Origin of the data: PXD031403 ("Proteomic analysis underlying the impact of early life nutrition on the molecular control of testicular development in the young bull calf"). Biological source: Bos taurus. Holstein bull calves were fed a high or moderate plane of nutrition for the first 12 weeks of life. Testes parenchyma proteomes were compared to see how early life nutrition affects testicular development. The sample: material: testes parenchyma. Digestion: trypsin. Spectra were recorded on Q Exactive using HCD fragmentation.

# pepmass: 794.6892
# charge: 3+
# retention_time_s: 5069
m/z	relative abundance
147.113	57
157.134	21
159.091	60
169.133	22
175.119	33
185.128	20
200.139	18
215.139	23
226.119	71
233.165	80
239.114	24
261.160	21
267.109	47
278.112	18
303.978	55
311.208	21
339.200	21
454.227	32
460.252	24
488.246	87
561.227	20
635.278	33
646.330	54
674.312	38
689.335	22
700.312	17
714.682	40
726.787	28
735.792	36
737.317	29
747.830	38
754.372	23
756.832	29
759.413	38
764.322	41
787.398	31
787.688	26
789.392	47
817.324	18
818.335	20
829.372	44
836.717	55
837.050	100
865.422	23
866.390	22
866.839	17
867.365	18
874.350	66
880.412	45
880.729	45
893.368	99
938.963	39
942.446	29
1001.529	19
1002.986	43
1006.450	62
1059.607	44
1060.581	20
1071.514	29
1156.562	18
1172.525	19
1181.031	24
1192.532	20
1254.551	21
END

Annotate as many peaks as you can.
159.09  immonium W
175.12  y1
488.25  y4
561.23  b5
635.28  y5
674.31  b6
764.32  y6
787.40  b7
829.37  y7-CH4SO
893.37  y7
942.45  y8-CH4SO
1006.45  y8
1172.53  b11-H2O
1192.53  y9

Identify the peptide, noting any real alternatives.
GDPQYLLDSNSWIEEM[Oxidation]PSER
Confidence in the match: 99%
Also possible: n/a

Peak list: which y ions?
y1, y4, y5, y6, y7, y8 and y9.

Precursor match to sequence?
Compared with the calculated m/z (794.6900), the error amounts to -1.0 ppm.

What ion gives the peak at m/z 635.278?
For m/z 635.278, the assignment is y5: the last 5 residues (MPSER), charge 1+.